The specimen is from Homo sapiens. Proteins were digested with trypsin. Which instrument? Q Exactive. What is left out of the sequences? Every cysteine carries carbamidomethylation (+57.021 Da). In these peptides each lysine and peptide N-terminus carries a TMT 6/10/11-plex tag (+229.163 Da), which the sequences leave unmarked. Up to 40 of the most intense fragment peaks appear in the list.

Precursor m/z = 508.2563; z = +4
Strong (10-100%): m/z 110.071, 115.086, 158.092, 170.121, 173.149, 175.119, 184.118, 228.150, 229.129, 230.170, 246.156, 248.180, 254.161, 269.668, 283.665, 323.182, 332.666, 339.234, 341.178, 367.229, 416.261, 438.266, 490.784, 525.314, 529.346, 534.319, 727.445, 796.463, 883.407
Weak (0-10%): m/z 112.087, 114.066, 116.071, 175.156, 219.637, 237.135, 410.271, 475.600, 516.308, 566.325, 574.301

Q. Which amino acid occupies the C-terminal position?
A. R, arginine.

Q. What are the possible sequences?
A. HAQDSDPRS[Phospho]PTLGIAR [0.98]

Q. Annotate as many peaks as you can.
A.
* 110.071 = immonium H
* 112.087 = immonium R-NH3
* 158.092 = y1-NH3
* 175.119 = y1
* 184.118 = b1^2
* 219.637 = b2^2
* 229.129 = y2-NH3
* 230.170 = whole tag
* 246.156 = y2
* 254.161 = internal-PR
* 283.665 = b3^2
* 332.666 = b4-NH3^2
* 339.234 = a1
* 341.178 = b4^2
* 367.229 = b1
* 410.271 = a2
* 416.261 = y4
* 438.266 = b2
* 525.314 = y10-H3PO4^2
* 529.346 = y5
* 566.325 = b3
* 574.301 = y10^2
* 727.445 = y7
* 796.463 = y8-H3PO4
* 883.407 = b6

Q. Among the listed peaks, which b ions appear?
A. b1, b2, b3, b4 and b6.

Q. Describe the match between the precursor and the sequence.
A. Against the calculated m/z of 508.2559, the error is +0.8 ppm.

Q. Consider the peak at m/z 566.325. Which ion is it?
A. The identity of the m/z 566.325 peak is b3: the first 3 residues (HAQ), charge 1+.

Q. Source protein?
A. Cell division cycle-associated protein 3 (CDCA3, Q99618), residues 60 to 75.